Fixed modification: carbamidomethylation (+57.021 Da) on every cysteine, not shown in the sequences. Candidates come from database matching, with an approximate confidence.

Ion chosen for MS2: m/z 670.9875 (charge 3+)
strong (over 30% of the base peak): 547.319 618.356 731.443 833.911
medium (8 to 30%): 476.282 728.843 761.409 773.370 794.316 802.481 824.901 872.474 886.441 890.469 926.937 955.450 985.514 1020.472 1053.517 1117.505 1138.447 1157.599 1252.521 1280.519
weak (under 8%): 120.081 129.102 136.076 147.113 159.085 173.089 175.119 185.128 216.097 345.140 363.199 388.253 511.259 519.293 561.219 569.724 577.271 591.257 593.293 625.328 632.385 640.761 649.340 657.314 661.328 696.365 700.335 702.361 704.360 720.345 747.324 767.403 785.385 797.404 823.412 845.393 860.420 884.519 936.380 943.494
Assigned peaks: 175.119 (y(1)); 363.199 (y(3)); 476.282 (y(4)); 547.319 (y(5)); 618.356 (y(6)); 731.443 (y(7)); 802.481 (y(8)); 700.335 (y(14)^2+); 728.843 (y(15)^2+); 785.385 (y(16)^2+); 833.911 (y(17)^2+); 926.937 (y(19)^2+); 955.450 (y(20)^2+); 216.097 (b(3)); 345.140 (b(4)); 1138.447 (b(12)); 1280.519 (b(14)); 824.901 (y(17)-H2O^2+); 1252.521 (a(14)); 185.128 (internal-AL)
Peptide: TGGEPLGSMGNDAALAALSTR with a sodium ion in place of a proton (+21.982 Da) (unlocalised), probability 0.90
Precursor neutral mass: 2009.941 Da

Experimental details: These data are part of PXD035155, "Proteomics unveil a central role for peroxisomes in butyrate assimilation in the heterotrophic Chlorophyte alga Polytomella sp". Origin (species): Polytomella sp. SAG 198.80. The sample: strain: SAG 198.80; material: cells; medium: HBP medium with butyrate (1 gC/L); time: exponential growth phase. The peptides come from proteins digested with trypsin. Data acquired on Q Exactive HF.